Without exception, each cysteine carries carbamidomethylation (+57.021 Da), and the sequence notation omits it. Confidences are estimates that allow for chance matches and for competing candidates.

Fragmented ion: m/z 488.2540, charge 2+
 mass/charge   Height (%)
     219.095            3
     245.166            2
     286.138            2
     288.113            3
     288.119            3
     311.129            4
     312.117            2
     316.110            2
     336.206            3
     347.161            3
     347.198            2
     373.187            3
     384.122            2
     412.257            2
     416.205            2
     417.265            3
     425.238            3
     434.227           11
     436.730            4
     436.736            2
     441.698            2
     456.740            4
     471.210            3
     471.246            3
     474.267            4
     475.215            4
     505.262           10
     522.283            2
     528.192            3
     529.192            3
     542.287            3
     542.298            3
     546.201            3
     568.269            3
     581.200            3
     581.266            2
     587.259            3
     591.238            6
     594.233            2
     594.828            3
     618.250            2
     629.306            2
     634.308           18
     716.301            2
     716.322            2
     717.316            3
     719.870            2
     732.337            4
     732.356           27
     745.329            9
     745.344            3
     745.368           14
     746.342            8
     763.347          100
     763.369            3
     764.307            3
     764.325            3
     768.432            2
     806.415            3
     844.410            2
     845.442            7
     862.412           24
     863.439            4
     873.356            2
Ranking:
#1 LVEEASEAK | firm
PTMs: none
Formula: C41H70N10O17
Mass error: +1.4 ppm
Intensity explained: 49%
Backbone bonds with an ion: 6 of 8
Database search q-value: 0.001
Protein match: Chromosome partition protein Smc (NEF87_001192, A0ABY6HPT7)
Location: 1080-1088
Taxon: Candidatus Lokiarchaeum
Neutral mass: 974.493 Da
Fragment matches: 763.347: y(7), 862.412: y(8), 634.308: y(6), 434.227: y(4), 505.262: y(5), 745.329: y(7)-18, 542.287: b(5), 288.119: internal-EAS, 471.246: b(4), 844.410: y(8)-18, 629.306: b(6), 347.198: y(3)

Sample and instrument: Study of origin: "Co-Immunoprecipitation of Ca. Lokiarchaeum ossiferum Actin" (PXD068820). Source species: Candidatus Lokiarchaeum ossiferum. Experimental condition: material: formaldehyde-crosslinked cell lysate; treatment: anti-Lokiactin antibody pull-down; extract: immunoprecipitation, on-bead digest. Proteolysis was carried out with trypsin. The experiment used timsTOF HT as its mass spectrometer.